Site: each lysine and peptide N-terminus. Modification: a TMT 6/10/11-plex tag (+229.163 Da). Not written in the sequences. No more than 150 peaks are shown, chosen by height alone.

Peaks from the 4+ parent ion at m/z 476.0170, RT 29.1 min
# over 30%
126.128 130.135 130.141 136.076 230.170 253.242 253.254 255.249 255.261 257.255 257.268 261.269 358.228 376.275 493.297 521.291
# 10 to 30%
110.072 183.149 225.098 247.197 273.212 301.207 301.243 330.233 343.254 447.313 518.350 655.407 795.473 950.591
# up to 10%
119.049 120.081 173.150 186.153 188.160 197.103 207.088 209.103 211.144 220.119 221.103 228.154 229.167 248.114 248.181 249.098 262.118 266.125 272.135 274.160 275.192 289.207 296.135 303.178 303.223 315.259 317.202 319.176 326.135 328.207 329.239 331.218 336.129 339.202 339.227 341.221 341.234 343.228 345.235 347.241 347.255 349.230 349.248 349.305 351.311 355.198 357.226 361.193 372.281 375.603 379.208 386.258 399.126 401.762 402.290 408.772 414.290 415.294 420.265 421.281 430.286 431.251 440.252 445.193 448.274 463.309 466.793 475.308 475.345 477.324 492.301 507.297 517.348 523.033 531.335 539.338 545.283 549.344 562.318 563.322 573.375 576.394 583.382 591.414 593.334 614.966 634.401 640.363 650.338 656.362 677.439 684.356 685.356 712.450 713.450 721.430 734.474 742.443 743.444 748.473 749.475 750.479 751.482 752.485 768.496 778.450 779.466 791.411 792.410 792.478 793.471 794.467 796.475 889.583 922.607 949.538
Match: AGYYPIQHSHAAK
Confidence: 99%
Explained intensity: 42%; Cleavages seen: 10 of 12; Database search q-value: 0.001; Precursor neutral mass: 1900.039 Da; Residues the ladder does not order: P5-Q7
Labelled peaks: 230.17 = intact tag; 136.08 = immonium Y; 126.13 = tag reporter; 358.23 = b2; 493.30 = a3; 130.14 = tag reporter; 130.14 = tag reporter; 521.29 = b3; 376.28 = y1; 518.35 = y3; 447.31 = y2; 301.21 = b1; 110.07 = immonium H; 273.21 = a1; 655.41 = y4; 330.23 = a2; 742.44 = y5; 684.36 = b4; 656.36 = a4; 430.29 = y2-NH3; 339.20 = internal PIQ; 328.21 = y4²⁺; 296.14 = internal SHA; 440.25 = y6²⁺; 431.25 = y6-H2O²⁺; 379.21 = internal IQH; 685.36 = b4 iso1; 743.44 = y5 iso1

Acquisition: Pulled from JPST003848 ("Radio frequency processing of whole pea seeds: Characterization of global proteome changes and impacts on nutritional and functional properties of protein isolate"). Species of origin: Lathyrus oleraceus subsp. oleraceus. Conditions of this sample: material: seed protein isolate. Digestion was done with trypsin. Mass spectrometer used: Q Exactive.